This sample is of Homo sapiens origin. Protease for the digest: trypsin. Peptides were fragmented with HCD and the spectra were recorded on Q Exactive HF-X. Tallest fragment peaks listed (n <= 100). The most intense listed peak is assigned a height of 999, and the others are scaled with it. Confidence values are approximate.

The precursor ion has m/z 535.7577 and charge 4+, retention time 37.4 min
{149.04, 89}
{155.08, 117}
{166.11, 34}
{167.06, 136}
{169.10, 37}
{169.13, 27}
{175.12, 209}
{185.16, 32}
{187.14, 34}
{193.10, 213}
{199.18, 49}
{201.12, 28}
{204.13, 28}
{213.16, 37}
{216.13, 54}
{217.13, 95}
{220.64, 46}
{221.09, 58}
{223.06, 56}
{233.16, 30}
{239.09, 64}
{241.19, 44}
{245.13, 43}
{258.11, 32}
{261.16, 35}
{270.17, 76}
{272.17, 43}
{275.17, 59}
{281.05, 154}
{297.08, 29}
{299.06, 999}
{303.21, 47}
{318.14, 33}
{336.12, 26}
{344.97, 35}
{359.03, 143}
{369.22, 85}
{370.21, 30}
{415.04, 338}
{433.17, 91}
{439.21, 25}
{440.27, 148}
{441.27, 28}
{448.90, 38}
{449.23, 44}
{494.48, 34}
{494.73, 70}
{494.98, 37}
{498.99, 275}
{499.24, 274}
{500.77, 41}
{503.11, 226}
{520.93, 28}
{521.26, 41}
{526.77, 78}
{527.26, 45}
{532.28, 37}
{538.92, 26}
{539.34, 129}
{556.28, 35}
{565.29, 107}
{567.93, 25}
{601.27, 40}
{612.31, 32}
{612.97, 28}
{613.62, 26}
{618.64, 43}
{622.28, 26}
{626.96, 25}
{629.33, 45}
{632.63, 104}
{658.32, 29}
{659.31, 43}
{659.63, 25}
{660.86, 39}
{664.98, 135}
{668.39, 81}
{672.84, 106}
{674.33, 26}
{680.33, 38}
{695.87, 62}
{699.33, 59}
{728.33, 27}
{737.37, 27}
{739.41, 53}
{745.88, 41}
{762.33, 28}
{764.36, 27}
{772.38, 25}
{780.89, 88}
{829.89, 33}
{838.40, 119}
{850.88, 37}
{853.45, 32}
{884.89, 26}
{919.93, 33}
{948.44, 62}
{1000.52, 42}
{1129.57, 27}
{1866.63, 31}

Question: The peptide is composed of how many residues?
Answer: Peptide length = 18 residues.

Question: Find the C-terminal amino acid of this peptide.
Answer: Residue: lysine (K).

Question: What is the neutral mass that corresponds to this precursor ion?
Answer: In daltons, 2139.002, from (m/z − 1.00728) × 4.

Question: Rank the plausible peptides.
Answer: FPGYDSESKEFNAEVHRK
Confidence: 99%

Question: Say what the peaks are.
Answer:
303.21	y(2)
440.27	y(3)
220.64	y(3)++
539.34	y(4)
270.17	y(4)++
668.39	y(5)
739.41	y(6)
370.21	y(6)++
853.45	y(7)
1000.52	y(8)
500.77	y(8)++
1129.57	y(9)
565.29	y(9)++
629.33	y(10)++
672.84	y(11)++
448.90	y(11)+++
737.37	y(12)++
780.89	y(13)++
520.93	y(13)+++
838.40	y(14)++
919.93	y(15)++
613.62	y(15)+++
948.44	y(16)++
632.63	y(16)+++
664.98	y(17)+++
498.99	y(17)++++
245.13	b(2)
850.88	b(15)++
556.28	y(9)-H2O++
772.38	y(13)-NH3++
829.89	y(14)-NH3++
217.13	a(2)
318.14	int(PGY)
336.12	int(GYD)
433.17	int(PGYD)
449.23	y(11)+++ 13C
499.24	y(17)++++ 13C
521.26	y(13)+++ 13C